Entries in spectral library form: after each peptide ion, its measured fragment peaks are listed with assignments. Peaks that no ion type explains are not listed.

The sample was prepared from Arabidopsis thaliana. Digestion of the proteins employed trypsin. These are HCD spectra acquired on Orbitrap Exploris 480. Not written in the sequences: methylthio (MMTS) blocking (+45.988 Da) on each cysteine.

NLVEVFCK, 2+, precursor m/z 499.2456
1. 120.081 (8%) = imm F
2. 129.103 (9%) = y(1)-H2O
3. 130.087 (4%) = y(1)-NH3
4. 147.113 (13%) = y(1)
5. 200.140 (100%) = a(2)
6. 201.124 (7%) = VE-CO internal
7. 211.109 (2%) = b(2)-NH3
8. 219.150 (3%) = VF-CO internal
9. 228.135 (20%) = b(2)
10. 229.119 (24%) = VE internal
11. 247.146 (3%) = VF internal
12. 278.100 (3%) = y(2)-H2O
13. 296.111 (29%) = y(2)
14. 310.177 (3%) = b(3)-NH3
15. 327.204 (7%) = b(3)
16. 328.187 (14%) = VEV internal
17. 358.177 (3%) = EVF-H2O internal
18. 376.189 (6%) = EVF internal
19. 439.222 (1%) = b(4)-NH3
20. 443.179 (33%) = y(3)
21. 475.255 (3%) = VEVF internal
22. 525.184 (2%) = EVFC internal
23. 542.247 (18%) = y(4)
24. 653.281 (12%) = y(5)-H2O
25. 671.291 (32%) = y(5)
26. 770.359 (49%) = y(6)
27. 883.445 (2%) = y(7)
Reliability: secure